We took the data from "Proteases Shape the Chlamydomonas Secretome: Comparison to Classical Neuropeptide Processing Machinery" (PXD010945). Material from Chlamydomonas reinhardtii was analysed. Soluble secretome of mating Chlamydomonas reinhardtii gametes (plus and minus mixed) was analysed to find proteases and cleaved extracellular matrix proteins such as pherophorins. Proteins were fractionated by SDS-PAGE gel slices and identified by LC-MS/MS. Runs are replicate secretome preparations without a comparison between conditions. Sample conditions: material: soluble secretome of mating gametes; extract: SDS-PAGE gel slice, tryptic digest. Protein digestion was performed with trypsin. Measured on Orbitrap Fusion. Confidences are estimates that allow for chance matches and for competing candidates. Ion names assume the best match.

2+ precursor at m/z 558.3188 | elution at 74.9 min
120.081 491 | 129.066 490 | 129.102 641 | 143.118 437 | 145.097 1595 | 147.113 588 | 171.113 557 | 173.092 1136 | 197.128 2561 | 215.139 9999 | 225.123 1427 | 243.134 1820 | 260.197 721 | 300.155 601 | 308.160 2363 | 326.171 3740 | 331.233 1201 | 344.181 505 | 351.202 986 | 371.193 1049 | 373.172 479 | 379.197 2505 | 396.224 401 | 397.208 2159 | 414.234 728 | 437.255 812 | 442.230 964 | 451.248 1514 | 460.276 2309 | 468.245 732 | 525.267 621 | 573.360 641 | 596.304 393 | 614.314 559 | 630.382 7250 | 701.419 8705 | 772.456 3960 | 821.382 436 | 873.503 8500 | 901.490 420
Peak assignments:
| m/z | ion |
|---|---|
| 129.066 | int(AG) |
| 129.102 | y1-H2O |
| 143.118 | int(GI-CO) |
| 145.097 | int(TA-CO) |
| 147.113 | y1 |
| 171.113 | int(GI) |
| 173.092 | int(TA) |
| 215.139 | a2 |
| 225.123 | b2-H2O |
| 243.134 | b2 |
| 260.197 | y2 |
| 300.155 | int(GIE) |
| 326.171 | b3-H2O |
| 331.233 | y3 |
| 344.181 | b3 |
| 371.193 | int(AGIE) |
| 397.208 | b4-H2O |
| 437.255 | y9++ |
| 460.276 | y4 |
| 468.245 | b5-H2O |
| 525.267 | b6-H2O |
| 573.360 | y5 |
| 630.382 | y6 |
| 701.419 | y7 |
| 772.456 | y8 |
| 873.503 | y9 |
Top hit: EITAAGIEALK
Confidence: 99%
Modified residues: none | Chemical formula: C49H86N12O17 | Error: -0.3 ppm | Matched intensity: 81% | Backbone bonds with an ion: 9 of 10 | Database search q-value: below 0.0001 | Observed mass: 1114.623 Da | Stretches of unproven order: E1-I2